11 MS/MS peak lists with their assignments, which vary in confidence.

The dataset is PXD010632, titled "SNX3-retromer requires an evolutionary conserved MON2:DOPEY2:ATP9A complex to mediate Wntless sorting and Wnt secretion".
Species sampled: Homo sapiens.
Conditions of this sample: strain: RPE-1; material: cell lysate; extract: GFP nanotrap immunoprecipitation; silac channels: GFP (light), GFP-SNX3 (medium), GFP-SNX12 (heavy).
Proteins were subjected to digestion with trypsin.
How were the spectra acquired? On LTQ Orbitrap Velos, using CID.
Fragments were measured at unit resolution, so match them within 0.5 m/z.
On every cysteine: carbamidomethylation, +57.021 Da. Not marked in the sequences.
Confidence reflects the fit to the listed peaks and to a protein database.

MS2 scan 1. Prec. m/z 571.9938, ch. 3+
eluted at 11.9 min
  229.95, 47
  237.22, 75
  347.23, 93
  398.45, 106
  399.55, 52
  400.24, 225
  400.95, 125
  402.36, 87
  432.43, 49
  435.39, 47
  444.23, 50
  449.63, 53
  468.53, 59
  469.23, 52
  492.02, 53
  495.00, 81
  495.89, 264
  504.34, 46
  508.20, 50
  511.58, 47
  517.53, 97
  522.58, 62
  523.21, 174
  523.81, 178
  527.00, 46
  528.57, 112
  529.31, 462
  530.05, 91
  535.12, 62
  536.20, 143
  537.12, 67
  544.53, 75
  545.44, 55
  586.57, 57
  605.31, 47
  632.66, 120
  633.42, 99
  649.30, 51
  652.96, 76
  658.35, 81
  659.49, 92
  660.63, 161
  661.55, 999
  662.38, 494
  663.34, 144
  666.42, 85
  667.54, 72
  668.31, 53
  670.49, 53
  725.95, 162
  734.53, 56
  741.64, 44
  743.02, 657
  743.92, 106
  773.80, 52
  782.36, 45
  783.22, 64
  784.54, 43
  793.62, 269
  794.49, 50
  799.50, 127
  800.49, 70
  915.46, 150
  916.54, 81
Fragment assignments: 605.31 [y5], 799.50 [y7 +HG], 400.24 [y7^2+], 661.55 [y12^2+], 743.02 [y13^2+ +Y], 495.89 [y13^3+], 793.62 [y14^2+ +T], 529.31 [y14^3+], 229.95 [b3 +GAT], 915.46 [b9], 527.00 [b10^2+ +H], 725.95 [b14^2+], 800.49 [y7 M+1], 916.54 [b9 M+1]
Peptide call: GATYGK(+4)PVHHGVNQLK(+4) 99%

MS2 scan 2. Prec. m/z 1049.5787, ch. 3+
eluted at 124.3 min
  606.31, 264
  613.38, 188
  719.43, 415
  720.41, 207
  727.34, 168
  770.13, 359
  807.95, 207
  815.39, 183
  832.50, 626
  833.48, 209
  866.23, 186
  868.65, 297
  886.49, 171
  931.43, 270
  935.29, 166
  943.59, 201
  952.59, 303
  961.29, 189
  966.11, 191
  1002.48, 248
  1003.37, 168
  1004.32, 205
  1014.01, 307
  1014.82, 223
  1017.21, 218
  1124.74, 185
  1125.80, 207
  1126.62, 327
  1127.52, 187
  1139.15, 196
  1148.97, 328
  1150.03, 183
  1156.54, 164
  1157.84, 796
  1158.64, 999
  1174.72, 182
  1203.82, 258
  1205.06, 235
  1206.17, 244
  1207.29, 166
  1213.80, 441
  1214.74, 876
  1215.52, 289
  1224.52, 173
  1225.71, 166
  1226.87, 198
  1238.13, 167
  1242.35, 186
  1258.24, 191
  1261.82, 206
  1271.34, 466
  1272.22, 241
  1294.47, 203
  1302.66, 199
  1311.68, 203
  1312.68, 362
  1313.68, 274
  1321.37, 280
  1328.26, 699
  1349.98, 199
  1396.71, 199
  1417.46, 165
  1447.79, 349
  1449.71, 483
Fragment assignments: 613.38 [y5], 1126.62 [y10], 1225.71 [y11 +V], 1312.68 [y12 +S], 1449.71 [y13 +H], 1157.84 [y21^2+], 1214.74 [y22^2+ +L], 1271.34 [y23^2+ +I], 1328.26 [y24^2+ +N], 1396.71 [y25^2+ +H], 606.31 [b6], 719.43 [b7 +I], 832.50 [b8 +L], 1447.79 [b14], 770.13 [b22^3+], 1311.68 [b25^2+ +LLS], 1417.46 [b27^2+ +LV], 952.59 [b18-H2O^2+], 720.41 [b7 M+1], 833.48 [b8 M+1], 1127.52 [y10 M+1], 1313.68 [y12 M+1]
Peptide call: AGLLHNILPSQSTDLHHSVGTELLSLVYK(+4) 99%

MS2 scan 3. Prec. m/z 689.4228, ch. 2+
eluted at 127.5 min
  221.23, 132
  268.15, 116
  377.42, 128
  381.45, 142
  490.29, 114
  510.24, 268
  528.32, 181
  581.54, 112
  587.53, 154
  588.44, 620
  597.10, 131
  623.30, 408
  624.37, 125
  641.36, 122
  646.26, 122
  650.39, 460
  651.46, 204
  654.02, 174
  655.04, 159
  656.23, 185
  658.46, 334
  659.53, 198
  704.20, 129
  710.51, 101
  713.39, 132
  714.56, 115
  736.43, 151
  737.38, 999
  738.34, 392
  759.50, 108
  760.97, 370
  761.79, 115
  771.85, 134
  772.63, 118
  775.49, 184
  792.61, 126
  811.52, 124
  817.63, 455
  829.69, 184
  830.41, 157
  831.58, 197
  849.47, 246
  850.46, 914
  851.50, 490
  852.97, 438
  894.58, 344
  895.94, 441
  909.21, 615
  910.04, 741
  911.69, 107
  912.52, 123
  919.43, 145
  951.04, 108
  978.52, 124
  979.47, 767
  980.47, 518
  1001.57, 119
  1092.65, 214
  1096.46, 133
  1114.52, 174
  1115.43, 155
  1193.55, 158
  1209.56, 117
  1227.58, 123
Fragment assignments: 490.29 [y4], 650.39 [y5 +C], 737.38 [y6 +S], 850.46 [y7 +L], 979.47 [y8 +E], 1092.65 [y9 +L], 1193.55 [y10 +T], 528.32 [b5], 641.36 [b6 +L], 1001.57 [b9 +SCL], 1114.52 [b10 +L], 1227.58 [b11 +L], 268.15 [b3-H2O], 510.24 [b5-H2O], 623.30 [b6-H2O], 1096.46 [b10-H2O], 1209.56 [b11-H2O], 624.37 [b6-H2O M+1], 651.46 [y5 M+1], 738.34 [y6 M+1], 851.50 [y7 M+1], 980.47 [y8 M+1], 1115.43 [b10 M+1]
Peptide call: LATLELSCLLLK(+4) 99%

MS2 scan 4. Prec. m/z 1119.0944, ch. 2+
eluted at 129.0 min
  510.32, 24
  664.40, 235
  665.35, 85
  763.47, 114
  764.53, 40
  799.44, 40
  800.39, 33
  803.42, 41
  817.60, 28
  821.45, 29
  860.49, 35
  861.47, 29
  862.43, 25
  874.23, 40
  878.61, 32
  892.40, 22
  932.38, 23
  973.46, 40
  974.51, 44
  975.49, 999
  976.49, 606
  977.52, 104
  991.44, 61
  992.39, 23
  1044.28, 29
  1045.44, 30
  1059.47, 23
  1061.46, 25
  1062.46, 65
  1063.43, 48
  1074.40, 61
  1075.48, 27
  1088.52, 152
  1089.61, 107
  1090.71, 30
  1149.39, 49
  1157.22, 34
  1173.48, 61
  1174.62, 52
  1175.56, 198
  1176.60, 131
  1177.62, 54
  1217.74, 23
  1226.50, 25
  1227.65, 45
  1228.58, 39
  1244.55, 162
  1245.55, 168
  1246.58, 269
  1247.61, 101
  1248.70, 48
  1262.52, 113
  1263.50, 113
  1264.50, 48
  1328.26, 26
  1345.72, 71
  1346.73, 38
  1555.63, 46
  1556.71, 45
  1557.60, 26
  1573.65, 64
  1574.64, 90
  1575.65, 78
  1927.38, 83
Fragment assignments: 664.40 [y6], 763.47 [y7 +V], 975.49 [y9 +PD], 1088.52 [y10 +L], 1175.56 [y11 +S], 1246.58 [y12 +A], 1345.72 [y13 +V], 892.40 [b8], 991.44 [b9 +V], 1062.46 [b10 +A], 1149.39 [b11 +S], 1262.52 [b12 +L], 1573.65 [b15 +PDV], 860.49 [y8-H2O], 973.46 [b9-H2O], 974.51 [b9-NH3], 1045.44 [b10-NH3], 1244.55 [b12-H2O], 1245.55 [b12-NH3], 1555.63 [b15-H2O], 665.35 [y6 M+1], 764.53 [y7 M+1], 976.49 [y9 M+1], 992.39 [b9 M+1], 1063.43 [b10 M+1], 1089.61 [y10 M+1], 1176.60 [y11 M+1], 1247.61 [y12 M+1], 1263.50 [b12 M+1], 1346.73 [y13 M+1]
Peptide call: GAIETYQEVASLPDVPADLLK(+8) 90%

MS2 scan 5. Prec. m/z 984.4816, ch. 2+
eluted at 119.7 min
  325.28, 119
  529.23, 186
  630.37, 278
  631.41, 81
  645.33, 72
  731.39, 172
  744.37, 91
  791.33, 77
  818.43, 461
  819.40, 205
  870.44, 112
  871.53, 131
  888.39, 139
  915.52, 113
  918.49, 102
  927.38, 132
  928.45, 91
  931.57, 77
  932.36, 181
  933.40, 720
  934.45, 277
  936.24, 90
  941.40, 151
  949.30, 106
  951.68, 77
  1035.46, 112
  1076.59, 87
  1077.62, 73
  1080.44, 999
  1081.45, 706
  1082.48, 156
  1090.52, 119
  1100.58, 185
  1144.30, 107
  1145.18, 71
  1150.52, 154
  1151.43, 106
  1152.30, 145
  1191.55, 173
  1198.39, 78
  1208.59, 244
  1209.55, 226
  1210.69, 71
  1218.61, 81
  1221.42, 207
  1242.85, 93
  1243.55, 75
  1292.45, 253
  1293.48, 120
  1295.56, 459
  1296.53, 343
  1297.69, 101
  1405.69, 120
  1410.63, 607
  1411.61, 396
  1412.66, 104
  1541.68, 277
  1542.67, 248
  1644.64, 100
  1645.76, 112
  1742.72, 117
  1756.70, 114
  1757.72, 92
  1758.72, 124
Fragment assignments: 325.28 [y3 +LGK(+8)], 529.23 [y5 +GF], 630.37 [y6 +T], 731.39 [y7 +T], 818.43 [y8 +S], 933.40 [y9 +D], 1080.44 [y10 +F], 1208.59 [y11 +Q], 1295.56 [y12 +S], 1410.63 [y13 +D], 1541.68 [y14 +M], 871.53 [y16^2+ +AE], 888.39 [b8], 1035.46 [b9 +F], 1150.52 [b10 +D], 1756.70 [b16], 915.52 [y9-H2O], 1191.55 [y11-NH3], 870.44 [b8-H2O], 645.33 [a6], 631.41 [y6 M+1], 819.40 [y8 M+1], 934.45 [y9 M+1], 1081.45 [y10 M+1], 1151.43 [b10 M+1], 1209.55 [y11 M+1], 1296.53 [y12 M+1], 1411.61 [y13 M+1], 1542.67 [y14 M+1], 1757.72 [b16 M+1]
Peptide call: LLAEMDSQFDSTTGFLGK(+8) 99%

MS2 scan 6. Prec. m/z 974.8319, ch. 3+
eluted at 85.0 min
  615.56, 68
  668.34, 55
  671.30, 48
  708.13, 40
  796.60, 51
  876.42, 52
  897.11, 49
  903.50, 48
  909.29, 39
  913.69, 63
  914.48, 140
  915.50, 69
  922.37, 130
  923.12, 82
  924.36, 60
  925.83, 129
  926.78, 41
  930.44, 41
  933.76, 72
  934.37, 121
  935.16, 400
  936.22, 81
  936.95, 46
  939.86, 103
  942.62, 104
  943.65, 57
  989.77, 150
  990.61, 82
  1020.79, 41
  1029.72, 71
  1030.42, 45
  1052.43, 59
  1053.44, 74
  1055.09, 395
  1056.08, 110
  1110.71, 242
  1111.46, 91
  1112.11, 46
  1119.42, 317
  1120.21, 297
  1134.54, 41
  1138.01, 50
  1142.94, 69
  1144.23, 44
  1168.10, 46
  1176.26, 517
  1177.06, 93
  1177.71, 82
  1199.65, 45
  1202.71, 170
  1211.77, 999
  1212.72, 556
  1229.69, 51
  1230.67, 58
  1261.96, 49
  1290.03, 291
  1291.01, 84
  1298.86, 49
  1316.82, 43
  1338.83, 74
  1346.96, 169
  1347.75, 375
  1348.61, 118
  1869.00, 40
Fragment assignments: 671.30 [y5], 914.48 [y7 +NE], 1029.72 [y8 +D], 1199.65 [y10 +GI], 934.37 [y16^2+], 1055.09 [y18^2+ +IQ], 1119.42 [y19^2+ +E], 1176.26 [y20^2+ +L], 1211.77 [y21^2+ +A], 1290.03 [y23^2+ +GV], 1346.96 [y24^2+ +D], 1316.82 [b24^2+], 989.77 [y17-H2O^2+], 1110.71 [y19-H2O^2+], 1202.71 [y21-H2O^2+], 668.34 [b7-NH3], 1134.54 [b11-H2O], 925.83 [y16-H2O^2+ or y16-NH3^2+], 915.50 [y7 M+1]
Peptide call: TQDGVALEIQPLNSQEGIDNEEK(+8)DK(+8)K(+8) 90%

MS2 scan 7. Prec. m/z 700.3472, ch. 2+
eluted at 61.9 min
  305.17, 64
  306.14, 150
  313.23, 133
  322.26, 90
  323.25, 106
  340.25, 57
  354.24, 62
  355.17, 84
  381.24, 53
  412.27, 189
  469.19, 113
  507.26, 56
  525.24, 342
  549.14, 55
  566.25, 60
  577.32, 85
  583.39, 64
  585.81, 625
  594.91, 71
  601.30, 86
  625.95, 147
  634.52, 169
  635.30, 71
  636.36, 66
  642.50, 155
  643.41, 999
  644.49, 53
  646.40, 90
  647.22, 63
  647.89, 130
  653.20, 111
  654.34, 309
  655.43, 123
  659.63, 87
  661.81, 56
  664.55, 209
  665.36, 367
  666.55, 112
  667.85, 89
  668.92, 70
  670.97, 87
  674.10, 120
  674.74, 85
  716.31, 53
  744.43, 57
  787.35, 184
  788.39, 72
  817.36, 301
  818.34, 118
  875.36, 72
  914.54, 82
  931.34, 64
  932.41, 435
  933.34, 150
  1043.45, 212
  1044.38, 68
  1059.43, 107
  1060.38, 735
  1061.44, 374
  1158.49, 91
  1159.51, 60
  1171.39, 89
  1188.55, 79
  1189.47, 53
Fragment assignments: 313.23 [y2 +QR(+10)], 412.27 [y3 +V], 525.24 [y4 +L], 654.34 [y5 +E], 817.36 [y6 +Y], 932.41 [y7 +D], 1060.38 [y8 +Q], 1188.55 [y9 +Q], 594.91 [y9^2+], 643.41 [y10^2+ +P], 340.25 [b3 +NPQ], 875.36 [b7], 507.26 [y4-H2O], 1043.45 [y8-NH3], 585.81 [y9-H2O^2+], 566.25 [b5-NH3], 1059.43 [a9], 655.43 [y5 M+1], 818.34 [y6 M+1], 933.34 [y7 M+1], 1044.38 [y8-NH3 M+1], 1061.44 [y8 M+1], 1189.47 [y9 M+1]
Peptide call: NPQQDYELVQR(+10) 99%

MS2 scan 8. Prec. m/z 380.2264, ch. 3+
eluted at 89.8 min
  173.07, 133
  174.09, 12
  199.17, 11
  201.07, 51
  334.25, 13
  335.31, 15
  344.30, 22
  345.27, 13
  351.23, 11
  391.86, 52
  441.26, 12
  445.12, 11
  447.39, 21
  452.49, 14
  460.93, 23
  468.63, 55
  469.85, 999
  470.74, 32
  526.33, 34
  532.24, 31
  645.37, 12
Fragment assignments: 532.24 [y4], 645.37 [y5 +L], 391.86 [y6^2+ +H], 469.85 [y8^2+ +GV], 526.33 [y9^2+ +L], 201.07 [b2 +SL], 460.93 [y8-H2O^2+], 468.63 [b9-H2O^2+], 173.07 [a2]
Peptide call: SLGVHLSFIR(+10) 99%

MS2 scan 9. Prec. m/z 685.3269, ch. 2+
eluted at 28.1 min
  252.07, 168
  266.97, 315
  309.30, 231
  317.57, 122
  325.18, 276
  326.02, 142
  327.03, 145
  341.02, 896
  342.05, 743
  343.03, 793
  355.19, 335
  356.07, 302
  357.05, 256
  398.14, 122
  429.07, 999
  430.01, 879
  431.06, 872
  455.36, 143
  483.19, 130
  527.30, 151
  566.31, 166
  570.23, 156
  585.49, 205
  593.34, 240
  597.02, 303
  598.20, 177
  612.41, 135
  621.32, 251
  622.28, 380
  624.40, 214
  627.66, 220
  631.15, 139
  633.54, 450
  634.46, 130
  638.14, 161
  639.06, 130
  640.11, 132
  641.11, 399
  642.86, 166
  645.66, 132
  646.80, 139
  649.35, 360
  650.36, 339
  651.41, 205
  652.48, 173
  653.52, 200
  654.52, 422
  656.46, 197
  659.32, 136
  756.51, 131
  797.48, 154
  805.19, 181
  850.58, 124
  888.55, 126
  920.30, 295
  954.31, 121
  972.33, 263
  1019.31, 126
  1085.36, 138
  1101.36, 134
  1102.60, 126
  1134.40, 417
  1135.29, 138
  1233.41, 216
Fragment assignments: 398.14 [y3 +ENK(+8)], 805.19 [y6 +EYD], 920.30 [y7 +D], 1019.31 [y8 +V], 1134.40 [y9 +D], 1233.41 [y10 +V], 429.07 [b7^2+], 972.33 [b8 +D], 1101.36 [b9 +E], 252.07 [y2-NH3], 954.31 [b8-H2O], 1135.29 [y9 M+1]
Peptide call: K(+8)VDVDEYDENK(+8) 80%

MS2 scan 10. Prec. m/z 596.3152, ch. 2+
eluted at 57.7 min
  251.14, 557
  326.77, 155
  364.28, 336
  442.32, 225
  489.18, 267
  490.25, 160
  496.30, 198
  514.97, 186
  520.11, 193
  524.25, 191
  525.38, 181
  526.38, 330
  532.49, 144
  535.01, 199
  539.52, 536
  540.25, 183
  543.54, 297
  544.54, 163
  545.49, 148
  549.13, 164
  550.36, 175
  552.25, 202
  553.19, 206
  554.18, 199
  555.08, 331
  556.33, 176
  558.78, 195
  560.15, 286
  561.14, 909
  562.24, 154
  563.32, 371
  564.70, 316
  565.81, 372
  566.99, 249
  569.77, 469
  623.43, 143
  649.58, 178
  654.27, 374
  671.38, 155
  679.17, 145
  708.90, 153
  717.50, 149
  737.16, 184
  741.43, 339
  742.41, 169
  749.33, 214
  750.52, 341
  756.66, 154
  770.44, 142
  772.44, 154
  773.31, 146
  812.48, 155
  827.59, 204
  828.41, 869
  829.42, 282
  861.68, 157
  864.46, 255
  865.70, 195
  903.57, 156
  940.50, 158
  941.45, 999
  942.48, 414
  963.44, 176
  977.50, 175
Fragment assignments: 442.32 [y3 +NFR(+6)], 654.27 [y5 +PD], 741.43 [y6 +S], 828.41 [y7 +S], 941.45 [y8 +L], 251.14 [b2 +LH], 364.28 [b3 +L], 750.52 [b7], 864.46 [b8 +N], 742.41 [y6 M+1], 829.42 [y7 M+1], 942.48 [y8 M+1]
Peptide call: LHLSSPDNFR(+6) 99%

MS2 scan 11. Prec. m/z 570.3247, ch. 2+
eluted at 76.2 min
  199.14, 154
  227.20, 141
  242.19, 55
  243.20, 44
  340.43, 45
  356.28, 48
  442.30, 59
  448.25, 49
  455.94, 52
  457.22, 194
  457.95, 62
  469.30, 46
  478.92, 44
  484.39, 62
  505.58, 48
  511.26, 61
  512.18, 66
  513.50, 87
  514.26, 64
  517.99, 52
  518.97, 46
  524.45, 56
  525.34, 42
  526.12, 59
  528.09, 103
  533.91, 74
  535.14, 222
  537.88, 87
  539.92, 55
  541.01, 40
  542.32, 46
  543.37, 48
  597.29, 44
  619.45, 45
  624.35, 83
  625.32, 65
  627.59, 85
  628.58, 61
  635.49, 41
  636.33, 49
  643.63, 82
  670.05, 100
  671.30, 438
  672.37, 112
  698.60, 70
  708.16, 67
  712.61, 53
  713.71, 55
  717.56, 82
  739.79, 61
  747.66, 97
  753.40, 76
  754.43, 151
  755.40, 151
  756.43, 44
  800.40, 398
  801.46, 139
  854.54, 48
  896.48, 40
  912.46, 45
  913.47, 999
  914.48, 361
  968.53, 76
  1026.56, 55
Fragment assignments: 242.19 [y2 +SK(+8)], 442.30 [y4 +SL], 671.30 [y6 +ND], 800.40 [y7 +E], 913.47 [y8 +L], 457.22 [y8^2+], 1026.56 [y9 +L], 227.20 [b2 +LL], 469.30 [b4 +LE], 896.48 [y8-NH3], 968.53 [b9-NH3], 199.14 [a2], 672.37 [y6 M+1], 801.46 [y7 M+1], 914.48 [y8 M+1]
Peptide call: LLLENDSLSK(+8) 99%